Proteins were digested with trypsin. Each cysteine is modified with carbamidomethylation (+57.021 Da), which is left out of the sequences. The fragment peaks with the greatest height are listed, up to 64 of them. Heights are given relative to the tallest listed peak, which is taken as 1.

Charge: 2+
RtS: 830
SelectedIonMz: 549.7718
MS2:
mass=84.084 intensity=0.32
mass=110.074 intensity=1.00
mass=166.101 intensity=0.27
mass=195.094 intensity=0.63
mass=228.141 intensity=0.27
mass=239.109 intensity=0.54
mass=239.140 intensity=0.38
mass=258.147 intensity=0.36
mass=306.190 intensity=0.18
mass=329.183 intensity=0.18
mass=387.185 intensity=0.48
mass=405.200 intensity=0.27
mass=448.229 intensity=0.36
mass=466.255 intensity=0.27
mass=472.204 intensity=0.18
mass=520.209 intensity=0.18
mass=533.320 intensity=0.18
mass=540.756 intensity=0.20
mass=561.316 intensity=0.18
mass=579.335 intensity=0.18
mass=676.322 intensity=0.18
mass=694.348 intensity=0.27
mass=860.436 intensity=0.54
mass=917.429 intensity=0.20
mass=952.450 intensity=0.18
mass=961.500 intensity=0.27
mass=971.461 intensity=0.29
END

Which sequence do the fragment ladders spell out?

The precursor's neutral mass is 1097.529 Da, given m/z 549.7718 and charge 2+.

The y ions, taken from the C-terminus, build up from water plus a proton (19.018):
y ion 405.200: +386.182 = a gap of unknown composition
y ion 860.436: +455.236 = a gap of unknown composition
y ion 961.500: +101.064 = T
MH+ - last y ion: 137.04 = H

b series, read from the N-terminus, starting from a proton (1.007):
b2 239.109: +238.102 = possibly H + T
b ion 579.335: +340.226 = a gap of unknown composition
b ion 694.348: +115.013 = D
b ion 952.450: +258.102 = possibly E + E
Last b -> MH+ - H2O (whole peptide): 128.08 = K

Putting the steps together: HT{340.226}D{258.102}K. This is not a full sequence.

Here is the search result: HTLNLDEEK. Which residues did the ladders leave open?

LNL weighs 340.211, for the gap of 340.226.
EE weighs 258.085, for the gap of 258.102.
Total: 1097.535 Da calculated, 1097.529 Da from the precursor.

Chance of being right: 99%
Fragment ions:
imm. H 110.074
b2 239.109
y2-H2O 258.147
int. TLN 329.183
y3-H2O 387.185
y3 405.200
b4-H2O 448.229
int. NLDE 472.204
b5-H2O 561.316
b5 579.335
b6 694.348
y7 860.436
b8 952.450
y8 961.500